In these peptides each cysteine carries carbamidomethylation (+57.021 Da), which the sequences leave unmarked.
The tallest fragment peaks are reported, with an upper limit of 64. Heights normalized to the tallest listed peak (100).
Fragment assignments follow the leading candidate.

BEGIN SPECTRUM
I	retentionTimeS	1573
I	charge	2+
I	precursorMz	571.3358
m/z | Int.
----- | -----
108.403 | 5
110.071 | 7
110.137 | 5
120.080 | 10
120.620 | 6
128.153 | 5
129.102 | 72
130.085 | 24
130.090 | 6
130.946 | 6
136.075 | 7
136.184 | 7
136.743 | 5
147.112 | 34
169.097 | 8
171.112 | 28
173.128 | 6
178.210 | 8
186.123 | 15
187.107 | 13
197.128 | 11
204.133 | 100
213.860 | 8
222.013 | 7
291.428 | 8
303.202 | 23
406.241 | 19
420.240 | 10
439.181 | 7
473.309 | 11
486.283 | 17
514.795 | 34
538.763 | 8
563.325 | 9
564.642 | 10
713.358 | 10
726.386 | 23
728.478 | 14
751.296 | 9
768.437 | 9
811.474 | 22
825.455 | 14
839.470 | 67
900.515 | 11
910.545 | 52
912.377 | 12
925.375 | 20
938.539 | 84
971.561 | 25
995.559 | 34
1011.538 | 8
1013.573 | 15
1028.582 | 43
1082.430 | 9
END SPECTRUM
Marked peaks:
- 129.102: y1-18
- 130.085: y1-17
- 147.112: y1
- 171.112: b2
- 186.123: y2-18
- 187.107: y2-17
- 204.133: y2
- 303.202: y3
- 420.240: b9^2+
- 473.309: y5
- 486.283: y10^2+
- 514.795: y11^2+
- 726.386: b8
- 728.478: y7
- 811.474: a9
- 839.470: b9
- 900.515: y9
- 910.545: a10
- 938.539: b10
- 971.561: y10
- 995.559: b11
- 1028.582: y11
Likeliest peptide: LGAGDRVGLVGK
Confidence: confident, 99%
Molecular formula: C49H88N16O15 | Calculated mass: 1140.6615 Da | Error: -3.9 ppm | Share of listed intensity explained: 73% | Bonds covered: 9 of 11 | Protein's organism: Flavobacterium johnsoniae | Precursor neutral mass: 1140.657 Da | Order not shown by the fragments: G4-D5, R6-V7

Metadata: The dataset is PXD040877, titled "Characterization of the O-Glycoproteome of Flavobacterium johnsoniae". Taxonomy: Flavobacterium johnsoniae UW101. Experimental condition: strain: UW101; extract: SDS-PAGE gel bands, trypsin digest. The digesting enzyme was trypsin. Spectrometer: Orbitrap Fusion Lumos.